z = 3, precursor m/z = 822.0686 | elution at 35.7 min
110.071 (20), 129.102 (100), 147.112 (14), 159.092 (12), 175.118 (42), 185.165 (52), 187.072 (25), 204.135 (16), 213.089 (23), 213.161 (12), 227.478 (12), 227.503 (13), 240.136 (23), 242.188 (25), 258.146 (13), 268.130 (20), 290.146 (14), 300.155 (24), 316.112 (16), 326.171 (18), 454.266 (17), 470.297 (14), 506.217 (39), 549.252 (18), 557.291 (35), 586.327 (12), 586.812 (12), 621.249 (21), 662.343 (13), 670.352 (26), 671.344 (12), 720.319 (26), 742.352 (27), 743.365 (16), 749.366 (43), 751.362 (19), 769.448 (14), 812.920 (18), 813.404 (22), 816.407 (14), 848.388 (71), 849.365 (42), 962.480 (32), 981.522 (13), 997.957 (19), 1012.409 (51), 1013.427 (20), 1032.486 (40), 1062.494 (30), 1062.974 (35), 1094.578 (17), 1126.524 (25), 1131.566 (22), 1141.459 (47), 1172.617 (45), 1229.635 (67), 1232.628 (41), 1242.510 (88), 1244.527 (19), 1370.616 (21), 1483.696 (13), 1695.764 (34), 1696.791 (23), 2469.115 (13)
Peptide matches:
#1 VLKEDALPDLKTEYEVDSEDR, probability 99%
Molecular formula: C106H170N26O41; Backbone bonds with an ion: 15 of 20; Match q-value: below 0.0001; Source protein: Basigin (BSG, A0AAA9SSZ2); Position in protein: 110-130; Observed mass: 2463.184 Da; Order not shown by the fragments: V1-L2, D5-L7, P8-D9, S18-E19
Assigned peaks:
1242.510  y10
848.388  y14 2+
185.165  a2
1012.409  y8
1141.459  y9
175.118  y1
849.365  y7
506.217  y4
1695.764  y14
1062.494  y18 2+
742.352  y12 2+
720.319  y6
187.072  int(DA)
1126.524  y19 2+
242.188  int(LK)
300.155  int(DAL)
213.089  int(PD)
240.136  int(KE-H2O)
1370.616  y11
621.249  y5
997.957  y17 2+
751.362  y19 3+
326.171  int(LPD)
454.266  int(PDLK)
316.112  int(EDA)
470.297  b4
816.407  p-NH3 3+
769.448  b7
290.146  y2
981.522  b9
1483.696  y12
258.146  int(KE)
213.161  b2

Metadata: The origin of the sample is Bos taurus. The sample: strain: Holstein; material: rumen epithelium. The digestion used trypsin. Spectra were recorded on Q Exactive HF using HCD fragmentation.